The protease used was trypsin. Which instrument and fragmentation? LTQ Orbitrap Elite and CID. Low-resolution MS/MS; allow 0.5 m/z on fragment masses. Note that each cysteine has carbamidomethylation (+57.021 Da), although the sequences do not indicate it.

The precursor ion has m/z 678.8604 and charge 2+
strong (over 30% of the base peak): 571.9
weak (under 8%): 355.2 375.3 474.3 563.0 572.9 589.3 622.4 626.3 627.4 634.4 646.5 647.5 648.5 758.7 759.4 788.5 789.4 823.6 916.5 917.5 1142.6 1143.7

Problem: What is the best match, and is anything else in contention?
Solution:
1. LTPEQQADVISR, 0.99

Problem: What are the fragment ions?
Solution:
y10++ 571.9
y10-H2O++ 563.0
y10 1142.6
y8 916.5
y5 589.3
y11++ 622.4
y4 474.3
y7 788.5
y10 M+1 1143.7
y3 375.3
y7 M+1 789.4
y8 M+1 917.5

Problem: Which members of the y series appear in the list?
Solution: y3, y4, y5, y7, y8, y10 and y11.